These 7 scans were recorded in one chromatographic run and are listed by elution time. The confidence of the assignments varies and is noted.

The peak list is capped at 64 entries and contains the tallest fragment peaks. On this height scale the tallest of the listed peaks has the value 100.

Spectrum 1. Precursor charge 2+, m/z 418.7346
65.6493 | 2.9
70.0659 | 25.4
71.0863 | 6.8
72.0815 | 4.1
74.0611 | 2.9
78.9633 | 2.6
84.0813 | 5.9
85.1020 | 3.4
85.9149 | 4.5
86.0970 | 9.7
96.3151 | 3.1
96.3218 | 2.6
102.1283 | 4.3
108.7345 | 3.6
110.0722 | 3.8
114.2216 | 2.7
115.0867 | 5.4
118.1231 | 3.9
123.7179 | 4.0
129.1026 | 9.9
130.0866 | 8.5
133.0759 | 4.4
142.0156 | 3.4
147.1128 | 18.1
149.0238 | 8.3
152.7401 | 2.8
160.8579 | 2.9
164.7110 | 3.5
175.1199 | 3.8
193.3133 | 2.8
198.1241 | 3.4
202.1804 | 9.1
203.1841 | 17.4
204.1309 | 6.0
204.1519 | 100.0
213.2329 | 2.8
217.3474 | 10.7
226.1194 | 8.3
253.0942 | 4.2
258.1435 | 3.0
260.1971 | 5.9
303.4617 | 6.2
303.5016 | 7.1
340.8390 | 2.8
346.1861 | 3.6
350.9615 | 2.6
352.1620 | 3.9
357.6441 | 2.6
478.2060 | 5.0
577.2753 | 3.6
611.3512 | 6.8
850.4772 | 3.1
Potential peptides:
#1 PQHDVLK (high)
Cleavages seen: 4 of 6 | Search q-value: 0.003 | Order not fixed by the main ion series: P1-Q2, H3-D4
Assigned peaks:
70.07  imm(P)
72.08  imm(V)
84.08  imm(K-NH3)
86.10  imm(L/I)
110.07  imm(H)
129.10  y1-H2O
130.09  y1-NH3
147.11  y1
198.12  a2
226.12  b2
260.20  y2
352.16  int. HDV
478.21  b4
577.28  b5
611.35  y5

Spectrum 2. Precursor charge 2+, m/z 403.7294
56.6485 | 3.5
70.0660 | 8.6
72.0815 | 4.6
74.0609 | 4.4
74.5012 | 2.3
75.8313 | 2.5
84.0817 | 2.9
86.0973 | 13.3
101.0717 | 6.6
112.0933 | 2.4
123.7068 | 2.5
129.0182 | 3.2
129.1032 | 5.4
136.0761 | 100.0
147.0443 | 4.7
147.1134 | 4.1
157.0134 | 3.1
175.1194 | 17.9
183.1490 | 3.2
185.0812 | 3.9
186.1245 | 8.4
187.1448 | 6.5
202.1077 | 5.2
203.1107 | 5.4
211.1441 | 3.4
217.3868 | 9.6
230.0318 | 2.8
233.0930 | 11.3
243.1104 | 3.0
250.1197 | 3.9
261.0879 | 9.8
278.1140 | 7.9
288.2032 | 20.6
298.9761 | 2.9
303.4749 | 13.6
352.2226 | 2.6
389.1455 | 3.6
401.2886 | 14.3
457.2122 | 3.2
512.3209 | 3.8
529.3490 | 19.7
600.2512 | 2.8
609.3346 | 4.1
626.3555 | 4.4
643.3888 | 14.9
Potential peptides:
#1 YNGALIR (very high)
Cleavages seen: 5 of 6 | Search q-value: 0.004 | Peptide ends: one end was not made by the enzyme | Order not fixed by the main ion series: G3-A4
Assigned peaks:
86.10  imm(L/I)
136.08  imm(Y)
175.12  y1
243.11  int. NGA
250.12  a2
261.09  b2-NH3
278.11  b2
288.20  y2
389.15  b4-NH3
401.29  y3
512.32  y5-NH3
529.35  y5
643.39  y6

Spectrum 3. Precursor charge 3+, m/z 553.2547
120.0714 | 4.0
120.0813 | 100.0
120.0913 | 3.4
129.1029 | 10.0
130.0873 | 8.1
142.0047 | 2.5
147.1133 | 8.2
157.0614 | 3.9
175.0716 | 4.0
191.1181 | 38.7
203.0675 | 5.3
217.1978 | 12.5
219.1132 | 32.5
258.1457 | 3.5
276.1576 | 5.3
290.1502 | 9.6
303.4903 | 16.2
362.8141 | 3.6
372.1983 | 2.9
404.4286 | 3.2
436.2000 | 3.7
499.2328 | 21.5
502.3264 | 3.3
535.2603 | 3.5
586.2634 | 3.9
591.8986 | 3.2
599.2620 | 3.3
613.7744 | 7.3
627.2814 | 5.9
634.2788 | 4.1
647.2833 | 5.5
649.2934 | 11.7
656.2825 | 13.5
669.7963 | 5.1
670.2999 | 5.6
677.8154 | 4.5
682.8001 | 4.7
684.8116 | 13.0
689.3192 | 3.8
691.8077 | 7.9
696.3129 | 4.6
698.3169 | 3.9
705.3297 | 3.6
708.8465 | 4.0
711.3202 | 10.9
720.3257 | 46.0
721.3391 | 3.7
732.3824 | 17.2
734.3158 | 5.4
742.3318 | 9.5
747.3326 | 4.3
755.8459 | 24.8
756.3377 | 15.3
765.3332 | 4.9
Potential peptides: no reliable match

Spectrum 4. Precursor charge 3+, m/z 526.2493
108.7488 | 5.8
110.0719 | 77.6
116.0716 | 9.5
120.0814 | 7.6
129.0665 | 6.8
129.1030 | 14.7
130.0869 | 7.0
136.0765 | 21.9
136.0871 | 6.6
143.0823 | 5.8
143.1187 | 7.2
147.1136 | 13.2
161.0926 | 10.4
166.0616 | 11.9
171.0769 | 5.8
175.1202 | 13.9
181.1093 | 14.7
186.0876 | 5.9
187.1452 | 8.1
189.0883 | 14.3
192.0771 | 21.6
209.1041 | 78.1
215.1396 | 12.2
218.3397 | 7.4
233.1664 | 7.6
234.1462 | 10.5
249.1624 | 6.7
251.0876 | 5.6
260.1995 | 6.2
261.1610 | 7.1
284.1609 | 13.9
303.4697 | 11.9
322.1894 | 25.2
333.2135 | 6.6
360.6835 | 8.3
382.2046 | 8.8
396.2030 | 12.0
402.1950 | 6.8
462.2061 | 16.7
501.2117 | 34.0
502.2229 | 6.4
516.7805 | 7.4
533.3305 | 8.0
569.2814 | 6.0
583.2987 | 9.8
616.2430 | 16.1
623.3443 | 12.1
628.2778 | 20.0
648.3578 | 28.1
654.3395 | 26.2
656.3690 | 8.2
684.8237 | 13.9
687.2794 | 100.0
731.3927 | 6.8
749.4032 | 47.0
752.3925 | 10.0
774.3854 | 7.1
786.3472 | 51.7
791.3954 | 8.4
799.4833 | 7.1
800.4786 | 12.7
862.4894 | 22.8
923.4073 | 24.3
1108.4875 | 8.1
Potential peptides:
#1 AHIFGQHVADYM[Dioxidation]R (high)
Cleavages seen: 9 of 12 | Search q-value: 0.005 | Order not fixed by the main ion series: A1-H2, G5-Q6, Y11-M12
Assigned peaks:
110.07  imm(H)
120.08  imm(F)
136.08  imm(Y)
175.12  y1
181.11  a2
186.09  int. GQ
209.10  b2
233.17  int. IF-CO
261.16  int. IF
322.19  b3
396.20  b7^2
462.21  y7^2
501.21  y3
616.24  y4
628.28  y10^2
654.34  b6
684.82  y11^2
687.28  y5
786.35  y6
791.40  b7
923.41  y7
1108.49  y9

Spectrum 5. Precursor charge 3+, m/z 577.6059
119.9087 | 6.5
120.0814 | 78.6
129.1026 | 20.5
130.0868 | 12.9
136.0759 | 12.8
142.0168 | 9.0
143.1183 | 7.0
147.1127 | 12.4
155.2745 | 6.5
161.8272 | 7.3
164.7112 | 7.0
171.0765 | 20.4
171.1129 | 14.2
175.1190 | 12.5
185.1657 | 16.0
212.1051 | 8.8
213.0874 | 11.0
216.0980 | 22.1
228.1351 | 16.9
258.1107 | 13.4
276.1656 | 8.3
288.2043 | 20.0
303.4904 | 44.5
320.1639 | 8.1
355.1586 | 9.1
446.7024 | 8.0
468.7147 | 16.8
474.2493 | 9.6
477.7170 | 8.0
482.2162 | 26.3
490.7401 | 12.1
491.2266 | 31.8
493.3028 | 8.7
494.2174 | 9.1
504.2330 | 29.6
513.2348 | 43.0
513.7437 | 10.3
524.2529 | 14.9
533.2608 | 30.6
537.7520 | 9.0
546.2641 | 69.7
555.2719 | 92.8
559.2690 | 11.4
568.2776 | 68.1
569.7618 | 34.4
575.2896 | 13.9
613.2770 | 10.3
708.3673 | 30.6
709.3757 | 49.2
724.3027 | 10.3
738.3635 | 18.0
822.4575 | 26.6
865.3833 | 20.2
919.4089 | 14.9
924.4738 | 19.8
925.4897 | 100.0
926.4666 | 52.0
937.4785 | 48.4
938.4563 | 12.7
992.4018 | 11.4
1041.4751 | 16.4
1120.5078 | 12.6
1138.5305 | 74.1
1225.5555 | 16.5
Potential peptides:
#1 LGFSTSPDSTYTHW[Trp->Kynurenin]K (high)
Cleavages seen: 8 of 14 | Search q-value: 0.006 | Order not fixed by the main ion series: L1-G2, F3-T5, D8-T10, H13-W14
Assigned peaks:
120.08  imm(F)
129.10  y1-H2O
130.09  y1-NH3
136.08  imm(Y)
143.12  a2
147.11  y1
171.11  b2
320.16  y2-NH3
474.25  y3
569.76  y9^2
575.29  y4
613.28  y10^2
738.36  y5
1041.48  y8
1120.51  y9-H2O
1138.53  y9
1225.56  y10

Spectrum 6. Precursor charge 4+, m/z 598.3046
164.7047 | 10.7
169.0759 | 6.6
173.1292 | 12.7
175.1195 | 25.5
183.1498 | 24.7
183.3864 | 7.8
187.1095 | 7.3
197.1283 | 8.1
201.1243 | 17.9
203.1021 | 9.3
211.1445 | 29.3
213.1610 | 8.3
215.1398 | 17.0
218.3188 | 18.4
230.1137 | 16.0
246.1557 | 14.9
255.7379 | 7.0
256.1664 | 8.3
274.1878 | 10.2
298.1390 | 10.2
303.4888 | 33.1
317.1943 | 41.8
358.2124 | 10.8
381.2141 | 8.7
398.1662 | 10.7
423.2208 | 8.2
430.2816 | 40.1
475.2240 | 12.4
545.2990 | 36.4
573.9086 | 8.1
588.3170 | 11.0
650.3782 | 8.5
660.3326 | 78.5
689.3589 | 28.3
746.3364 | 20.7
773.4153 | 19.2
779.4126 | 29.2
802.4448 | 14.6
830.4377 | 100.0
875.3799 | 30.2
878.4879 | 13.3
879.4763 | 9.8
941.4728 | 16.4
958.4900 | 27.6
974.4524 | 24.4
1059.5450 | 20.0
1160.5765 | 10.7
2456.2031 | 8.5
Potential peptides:
#1 GVVPLFGSEDEVTTQGLDDLAAR as its M+1 isotope (very high)
Cleavages seen: 11 of 22 | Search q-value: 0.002 | Order not fixed by the main ion series: G1-V3, P4-T13
Assigned peaks:
173.13  int. VT-CO
175.12  y1
183.15  int. PL-CO
197.13  int. VP
201.12  int. VT
203.10  int. TT
211.14  int. PL
230.11  int. TQ
246.16  y2
256.17  b3
317.19  y3
358.21  int. PLF
430.28  y4
545.30  y5
660.33  y6
773.42  y7
830.44  y8
941.47  y9-NH3
958.49  y9
1059.55  y10

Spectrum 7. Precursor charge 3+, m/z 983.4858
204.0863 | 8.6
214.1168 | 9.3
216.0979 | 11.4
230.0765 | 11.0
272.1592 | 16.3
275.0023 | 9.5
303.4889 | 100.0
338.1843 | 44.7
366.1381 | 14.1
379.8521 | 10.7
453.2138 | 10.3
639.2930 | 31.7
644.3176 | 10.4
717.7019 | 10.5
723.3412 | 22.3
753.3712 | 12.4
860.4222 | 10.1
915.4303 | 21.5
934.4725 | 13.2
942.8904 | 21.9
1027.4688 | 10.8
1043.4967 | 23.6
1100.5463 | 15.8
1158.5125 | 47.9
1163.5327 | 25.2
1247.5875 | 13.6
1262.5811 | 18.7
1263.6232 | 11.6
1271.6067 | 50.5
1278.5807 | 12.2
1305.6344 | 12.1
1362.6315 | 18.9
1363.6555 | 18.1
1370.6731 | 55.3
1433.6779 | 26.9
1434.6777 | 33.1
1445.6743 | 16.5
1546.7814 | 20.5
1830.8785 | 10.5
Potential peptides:
#1 EQHPEISLDNVNSIVIDQYLWDYR as its M+2 isotope (high)
Cleavages seen: 11 of 23 | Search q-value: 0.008 | Order not fixed by the main ion series: E1-L8, D9-N10, N12-I14, Y19-L20, Y23-R24
Assigned peaks:
214.12  int. NV
230.08  int. DN
338.18  y2
453.21  y3
639.29  y4
723.34  b13-H2O^2
915.43  y6
934.47  b8
1043.50  y7
1158.51  y8
1163.53  b10
1262.58  b11
1271.61  y9
1370.67  y10
1445.67  b13-H2O

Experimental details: Source organism: Drosophila melanogaster. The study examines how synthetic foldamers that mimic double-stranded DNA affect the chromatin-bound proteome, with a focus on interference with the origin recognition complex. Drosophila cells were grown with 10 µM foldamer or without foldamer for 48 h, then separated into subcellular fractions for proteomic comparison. Sample conditions: material: cultured cells; medium: Schneider's Drosophila medium; time: 48 h. Digestion of the proteins employed trypsin. Tandem mass spectra were obtained on Q Exactive HF by means of HCD fragmentation.